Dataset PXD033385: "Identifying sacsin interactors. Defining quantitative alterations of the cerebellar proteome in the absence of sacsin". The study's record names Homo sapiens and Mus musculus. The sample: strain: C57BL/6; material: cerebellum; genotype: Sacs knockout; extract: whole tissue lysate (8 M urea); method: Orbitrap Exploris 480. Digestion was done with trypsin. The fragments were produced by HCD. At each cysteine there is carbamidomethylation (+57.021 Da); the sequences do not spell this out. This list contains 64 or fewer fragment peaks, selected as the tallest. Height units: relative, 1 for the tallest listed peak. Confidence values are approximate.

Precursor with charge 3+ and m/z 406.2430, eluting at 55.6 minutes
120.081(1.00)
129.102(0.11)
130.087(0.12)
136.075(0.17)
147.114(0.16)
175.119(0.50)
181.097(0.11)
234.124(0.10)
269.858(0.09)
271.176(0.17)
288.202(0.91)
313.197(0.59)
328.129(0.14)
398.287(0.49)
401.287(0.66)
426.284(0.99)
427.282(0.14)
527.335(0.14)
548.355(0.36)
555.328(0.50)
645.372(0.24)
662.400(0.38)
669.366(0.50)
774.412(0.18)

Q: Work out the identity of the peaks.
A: b2-NH3++ = 120.08 | y1 = 175.12 | y2-NH3 = 271.18 | y2 = 288.20 | b3 = 313.20 | a4 = 398.29 | y3 = 401.29 | b4 = 426.28 | y4 = 548.36 | b5 = 555.33 | y5-NH3 = 645.37 | y5 = 662.40 | b6 = 669.37 | y6-NH3 = 774.41

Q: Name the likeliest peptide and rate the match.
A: RVGLENFLLR (secure, 99%)

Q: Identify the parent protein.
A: Sorting nexin-4 (Snx4, Q91YJ2, Mus musculus), residues 155 to 164; number of other genes with the same peptide: 1.

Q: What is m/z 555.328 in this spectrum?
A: At m/z 555.328 the ion is b5, which denotes the first 5 residues (RVGLE), charge 1+.

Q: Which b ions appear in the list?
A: b3, b4, b5 and b6.

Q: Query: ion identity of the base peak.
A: It is b2-NH3++ at m/z 120.081: the first 2 residues (RV), charge 2+ after loss of ammonia.